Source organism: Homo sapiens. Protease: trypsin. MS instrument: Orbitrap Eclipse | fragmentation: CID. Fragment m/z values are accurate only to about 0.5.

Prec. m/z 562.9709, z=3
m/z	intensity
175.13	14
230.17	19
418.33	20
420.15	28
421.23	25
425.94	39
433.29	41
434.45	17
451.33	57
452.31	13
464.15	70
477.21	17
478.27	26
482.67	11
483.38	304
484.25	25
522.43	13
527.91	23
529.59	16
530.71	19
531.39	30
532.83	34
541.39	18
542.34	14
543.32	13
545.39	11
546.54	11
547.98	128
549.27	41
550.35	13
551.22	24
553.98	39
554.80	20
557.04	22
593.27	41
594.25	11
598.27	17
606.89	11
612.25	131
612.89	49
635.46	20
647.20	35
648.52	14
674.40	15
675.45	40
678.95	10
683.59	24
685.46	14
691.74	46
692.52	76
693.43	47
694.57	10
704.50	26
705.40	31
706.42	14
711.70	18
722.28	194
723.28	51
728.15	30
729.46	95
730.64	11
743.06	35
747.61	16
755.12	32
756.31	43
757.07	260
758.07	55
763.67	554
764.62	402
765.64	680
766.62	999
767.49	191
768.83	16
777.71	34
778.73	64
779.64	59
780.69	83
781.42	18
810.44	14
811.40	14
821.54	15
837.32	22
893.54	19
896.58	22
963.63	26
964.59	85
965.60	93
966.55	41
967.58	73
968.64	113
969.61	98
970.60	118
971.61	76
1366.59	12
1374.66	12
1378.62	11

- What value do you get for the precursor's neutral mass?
  1685.891 Da, i.e. (m/z − 1.00728) × 3.

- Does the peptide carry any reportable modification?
  Yes, it carries a TMTpro tag on the N-terminus, a TMTpro tag on K2 and carbamidomethylation on C6.

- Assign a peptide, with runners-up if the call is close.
  1) [+304.2071]-LK[+304.2071]DEEC[+57.0215]ER (0.99)

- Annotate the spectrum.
  464.15 y3 | 593.27 y4 | 722.28 y5 | 837.32 y6 | 418.33 b1 | 425.94 b2++ | 965.60 b3 | 483.38 b3++ | 547.98 b4++ | 612.25 b5++ | 692.52 b6++ | 757.07 b7++ | 594.25 y4 isotope | 723.28 y5 isotope | 966.55 b3 isotope

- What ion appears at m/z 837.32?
  What appears at m/z 837.32 is y6, namely the last 6 residues (DEECER), charge 1+.

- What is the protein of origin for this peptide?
  Guanine nucleotide exchange factor for Rab-3A (RAB3IL1, Q8TBN0), residues 92 to 99 (shared; other genes: 1).